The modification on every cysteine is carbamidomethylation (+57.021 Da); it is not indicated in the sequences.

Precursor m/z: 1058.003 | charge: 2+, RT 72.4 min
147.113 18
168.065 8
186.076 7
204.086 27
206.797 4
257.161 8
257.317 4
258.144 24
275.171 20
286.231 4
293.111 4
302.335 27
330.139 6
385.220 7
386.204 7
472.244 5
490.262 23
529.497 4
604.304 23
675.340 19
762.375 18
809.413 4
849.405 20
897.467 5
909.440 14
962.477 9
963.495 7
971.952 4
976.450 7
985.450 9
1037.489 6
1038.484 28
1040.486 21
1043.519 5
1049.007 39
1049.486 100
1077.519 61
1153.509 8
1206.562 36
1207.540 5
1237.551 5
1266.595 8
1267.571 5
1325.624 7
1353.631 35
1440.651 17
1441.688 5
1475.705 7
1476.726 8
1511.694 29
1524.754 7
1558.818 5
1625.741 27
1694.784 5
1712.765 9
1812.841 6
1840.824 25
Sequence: YGITREELDEFSANSQQK
Confidence in the match: 0.99
Modified residues: none
Formula: C90H139N25O34
Calculated mass: 2113.9916 Da
Precursor neutral mass: 2113.991 Da
Residues whose order the peaks leave open: Y1-E7
What each peak is: 147.113 is y1+ | 257.161 is y2-H2O+ | 258.144 is y2-NH3+ | 275.171 is y2+ | 330.139 is internal NSQ | 385.220 is y3-H2O+ | 386.204 is y3-NH3+ | 490.262 is y4+ | 604.304 is y5+ | 675.340 is y6+ | 762.375 is y7+ | 849.405 is b7+ | 909.440 is y8+ | 1038.484 is y9+ | 1049.007 is p-H2O++ | 1049.486 is p-NH3++ | 1077.519 is b9+ | 1153.509 is y10+ | 1206.562 is b10+ | 1266.595 is y11+ | 1353.631 is b11+ | 1440.651 is b12+ | 1511.694 is b13+ | 1625.741 is b14+ | 1712.765 is b15+ | 1812.841 is a16+ | 1840.824 is b16+

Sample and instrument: Digest: trypsin.